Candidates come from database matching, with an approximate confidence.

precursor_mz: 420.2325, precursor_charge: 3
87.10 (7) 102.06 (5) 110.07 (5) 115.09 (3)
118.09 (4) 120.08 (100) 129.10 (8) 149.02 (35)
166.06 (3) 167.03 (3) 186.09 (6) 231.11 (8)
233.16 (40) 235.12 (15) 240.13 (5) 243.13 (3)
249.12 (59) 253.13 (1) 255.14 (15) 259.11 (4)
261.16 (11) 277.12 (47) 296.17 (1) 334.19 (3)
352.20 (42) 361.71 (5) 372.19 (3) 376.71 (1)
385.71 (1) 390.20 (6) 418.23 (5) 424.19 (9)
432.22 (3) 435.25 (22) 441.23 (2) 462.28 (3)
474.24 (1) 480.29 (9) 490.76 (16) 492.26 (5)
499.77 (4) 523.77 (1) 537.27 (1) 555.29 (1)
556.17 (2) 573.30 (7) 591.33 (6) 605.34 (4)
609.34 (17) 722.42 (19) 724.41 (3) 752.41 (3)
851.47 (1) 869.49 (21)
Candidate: LFEFLEKPHV
How sure: confident
Error: -0.1 ppm | Backbone bonds with an ion: 9 of 9 | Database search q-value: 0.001 | Termini: one end was not made by the enzyme | Residues whose order the peaks leave open: none
Peak labels:
  102.06 E immonium
  110.07 H immonium
  118.09 y1
  120.08 F immonium
  233.16 a2
  235.12 int PH
  243.13 int LE
  249.12 int FE-CO
  255.14 y2
  259.11 int FE-H2O
  261.16 b2
  277.12 int FE
  296.17 y5-H2O++
  334.19 y3-H2O
  352.20 y3
  361.71 y6++
  372.19 b3-H2O
  390.20 b3
  424.19 int FEF
  435.25 y7++
  462.28 y4-H2O
  480.29 y4
  490.76 y8-H2O++
  492.26 int EKPH
  499.77 y8++
  537.27 b4
  573.30 y9++
  591.33 y5-H2O
  609.34 y5
  722.42 y6
  851.47 y7-H2O
  869.49 y7

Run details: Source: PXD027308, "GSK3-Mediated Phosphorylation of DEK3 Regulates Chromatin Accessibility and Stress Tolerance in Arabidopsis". Sample from Arabidopsis thaliana. Sample details: material: seedling nuclei; time: 10 days old; genotype: DEK3-GFP wild type; treatment: GFP immunoprecipitation; extract: anti-GFP pull-down of cross-linked nuclear extract. Digestion enzyme: trypsin. Spectra were acquired by HCD fragmentation; the instrument was Q Exactive.